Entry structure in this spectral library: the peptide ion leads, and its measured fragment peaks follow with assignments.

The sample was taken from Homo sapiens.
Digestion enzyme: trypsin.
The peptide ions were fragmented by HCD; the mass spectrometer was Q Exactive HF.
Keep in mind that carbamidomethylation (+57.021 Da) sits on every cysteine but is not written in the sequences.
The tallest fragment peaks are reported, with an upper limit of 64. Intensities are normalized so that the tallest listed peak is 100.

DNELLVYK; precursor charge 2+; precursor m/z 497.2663
• [70.029,10.9]
• [70.065,23.4]
• [72.081,39.6] <immonium V>
• [84.044,4.3] <immonium E-H2O>
• [84.081,27.8] <immonium K-NH3>
• [86.096,92.9] <immonium L/I>
• [102.055,4.1] <immonium E>
• [110.071,6.6]
• [115.050,3.5]
• [120.080,21.4]
• [129.065,3.2]
• [129.102,35.7] <y1-H2O>
• [130.086,14.5] <y1-NH3>
• [132.080,4.3]
• [136.076,100.0] <immonium Y>
• [147.113,30.1] <y1>
• [157.060,6.2]
• [173.092,4.0]
• [175.119,5.3]
• [178.052,6.2]
• [185.055,11.9]
• [185.165,6.5]
• [187.144,6.3]
• [192.102,3.8]
• [202.083,3.6] <a2>
• [210.024,6.2]
• [216.114,3.3]
• [227.103,12.9]
• [230.078,19.7] <b2>
• [243.133,4.7] <int(EL)>
• [247.107,4.6]
• [249.159,24.9]
• [258.143,3.9]
• [265.117,4.0]
• [267.116,3.9]
• [277.154,4.3]
• [310.176,34.9] <y2>
• [360.189,6.5]
• [409.242,11.9] <y3>
• [427.181,6.3]
• [519.273,4.2]
• [522.327,13.0] <y4>
• [620.328,5.7]
• [635.407,5.8] <y5>
• [733.404,4.8]
• [764.445,5.9] <y6>
• [832.479,3.8]
Certainty: 0.99

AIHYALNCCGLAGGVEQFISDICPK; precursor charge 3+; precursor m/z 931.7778
• [210.049,57.2]
• [240.099,12.1] <int(EQ-H2O)>
• [244.166,61.2] <y2>
• [257.161,13.8]
• [258.109,21.8] <int(EQ)>
• [322.187,15.4] <b3>
• [324.101,9.8]
• [343.161,8.8] <int(GGVE)>
• [357.178,8.1] <int(VEQ)>
• [388.173,9.1]
• [404.197,64.0] <y3>
• [405.193,7.7]
• [414.203,8.4]
• [461.231,12.2]
• [485.249,13.4] <b4>
• [517.280,47.9] <y4>
• [535.251,25.3]
• [556.286,38.2] <b5>
• [580.752,13.6] <b10²⁺>
• [632.304,29.1] <y5>
• [637.283,10.0] <b11²⁺>
• [669.371,34.5] <b6>
• [719.340,100.0] <y6>
• [720.334,28.4]
• [783.417,50.4] <b7>
• [832.428,79.0] <y7>
• [881.447,7.9]
• [943.459,13.1] <b8>
• [979.490,90.8] <y8>
• [1090.527,21.8] <y9-NH3>
• [1107.543,38.5] <y9>
• [1160.497,85.2] <b10>
• [1162.518,10.4]
• [1236.589,64.1] <y10>
• [1245.559,10.9]
• [1273.576,32.2] <b11>
• [1336.658,10.1]
• [1344.629,32.0] <b12>
• [1392.691,9.0] <y12>
• [1449.702,46.2] <y13>
• [1451.712,12.0]
• [1458.649,13.4] <b14>
• [1520.738,14.7] <y14>
Certainty: 0.99